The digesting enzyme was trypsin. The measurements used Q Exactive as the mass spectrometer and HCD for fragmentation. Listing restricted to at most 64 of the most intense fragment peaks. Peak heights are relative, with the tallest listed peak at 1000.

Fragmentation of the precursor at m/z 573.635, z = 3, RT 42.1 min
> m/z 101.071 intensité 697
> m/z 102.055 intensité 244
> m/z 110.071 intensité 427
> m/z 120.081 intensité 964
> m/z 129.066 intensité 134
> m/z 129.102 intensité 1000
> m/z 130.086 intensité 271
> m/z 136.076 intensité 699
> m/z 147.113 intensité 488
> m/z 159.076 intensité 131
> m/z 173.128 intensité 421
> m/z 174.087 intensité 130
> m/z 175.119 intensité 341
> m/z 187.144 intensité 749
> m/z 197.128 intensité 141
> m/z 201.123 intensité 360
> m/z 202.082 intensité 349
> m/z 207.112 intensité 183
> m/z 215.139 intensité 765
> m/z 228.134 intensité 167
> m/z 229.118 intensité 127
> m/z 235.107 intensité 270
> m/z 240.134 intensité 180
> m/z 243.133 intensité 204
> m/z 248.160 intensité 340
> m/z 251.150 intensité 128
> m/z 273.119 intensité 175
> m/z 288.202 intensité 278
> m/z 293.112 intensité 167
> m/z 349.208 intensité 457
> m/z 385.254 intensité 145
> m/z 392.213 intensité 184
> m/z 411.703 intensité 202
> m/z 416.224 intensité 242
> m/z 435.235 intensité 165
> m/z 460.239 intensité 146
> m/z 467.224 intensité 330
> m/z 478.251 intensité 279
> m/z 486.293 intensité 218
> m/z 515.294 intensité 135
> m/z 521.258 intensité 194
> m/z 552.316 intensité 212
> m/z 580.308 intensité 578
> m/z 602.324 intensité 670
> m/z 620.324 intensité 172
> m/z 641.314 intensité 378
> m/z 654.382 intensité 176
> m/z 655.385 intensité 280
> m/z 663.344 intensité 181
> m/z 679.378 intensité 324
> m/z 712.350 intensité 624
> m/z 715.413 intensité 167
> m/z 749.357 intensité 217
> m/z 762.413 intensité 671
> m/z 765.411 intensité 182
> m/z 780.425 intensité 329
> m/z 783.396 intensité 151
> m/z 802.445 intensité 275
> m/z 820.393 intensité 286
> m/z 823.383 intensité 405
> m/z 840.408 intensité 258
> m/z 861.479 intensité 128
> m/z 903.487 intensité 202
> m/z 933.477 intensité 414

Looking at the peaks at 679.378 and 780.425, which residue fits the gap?
The spacing of 101.047 matches threonine (T), whose residue mass is 101.048.

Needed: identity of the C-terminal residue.
Residue: lysine (K).

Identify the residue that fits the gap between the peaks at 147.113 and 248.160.
The match is threonine (T): gap 101.047, residue mass 101.048.

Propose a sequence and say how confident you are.
VTEHLVTVQAYETTK 99%

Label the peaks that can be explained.
imm Q: 101.07
imm E: 102.06
imm H: 110.07
y1-H2O: 129.10
y1-NH3: 130.09
imm Y: 136.08
y1: 147.11
a2: 173.13
b2: 201.12
y2: 248.16
y3: 349.21
y7-H2O++: 411.70
y4-H2O: 460.24
b4: 467.22
y4: 478.25
a5: 552.32
b5: 580.31
y5: 641.31
b6: 679.38
y6: 712.35
b7-H2O: 762.41
b7: 780.43
y7-NH3: 823.38
y7: 840.41
b8-H2O: 861.48

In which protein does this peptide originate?
LD23155p (Rbpn-5, Q9W2M0), residues 464 to 478.

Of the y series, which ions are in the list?
y1, y2, y3, y4, y5, y6 and y7.

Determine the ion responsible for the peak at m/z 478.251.
The ion observed at m/z 478.251 is y4. It represents the last 4 residues (ETTK), charge 1+.